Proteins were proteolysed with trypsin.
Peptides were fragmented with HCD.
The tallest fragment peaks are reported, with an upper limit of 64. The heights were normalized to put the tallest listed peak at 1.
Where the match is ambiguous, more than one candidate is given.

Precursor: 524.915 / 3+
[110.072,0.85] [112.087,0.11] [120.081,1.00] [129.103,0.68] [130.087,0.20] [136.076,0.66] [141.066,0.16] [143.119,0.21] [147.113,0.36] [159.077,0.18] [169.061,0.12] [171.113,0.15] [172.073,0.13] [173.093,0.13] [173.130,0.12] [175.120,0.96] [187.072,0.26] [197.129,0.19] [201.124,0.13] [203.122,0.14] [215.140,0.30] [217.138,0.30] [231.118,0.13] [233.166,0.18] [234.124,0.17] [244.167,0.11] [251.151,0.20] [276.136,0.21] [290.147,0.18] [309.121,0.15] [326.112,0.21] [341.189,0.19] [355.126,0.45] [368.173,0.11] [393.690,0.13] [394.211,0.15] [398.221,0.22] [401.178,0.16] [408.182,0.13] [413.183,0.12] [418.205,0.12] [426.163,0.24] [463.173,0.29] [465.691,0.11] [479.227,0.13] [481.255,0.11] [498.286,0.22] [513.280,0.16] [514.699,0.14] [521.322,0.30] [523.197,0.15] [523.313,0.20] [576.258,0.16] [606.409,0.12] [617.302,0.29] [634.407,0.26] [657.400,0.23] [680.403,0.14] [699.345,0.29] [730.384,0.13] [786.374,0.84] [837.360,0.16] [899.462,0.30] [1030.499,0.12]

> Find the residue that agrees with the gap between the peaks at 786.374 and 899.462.
The gap amounts to 113.088; the matching residue is leucine or isoleucine (L/I) at residue mass 113.084.

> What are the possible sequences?
EGADAVMLSGETAHGK [near certain]

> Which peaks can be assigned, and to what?
147.113 y1; 513.280 y5; 699.345 y7; 786.374 y8; 393.690 y8++; 899.462 y9; 1030.499 y10; 187.072 b2; 129.103 y1-H2O; 130.087 y1-NH3; 169.061 b2-H2O; 355.126 b4-H2O; 426.163 b5-H2O; 159.077 a2; 110.072 imm H

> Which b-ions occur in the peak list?
b2.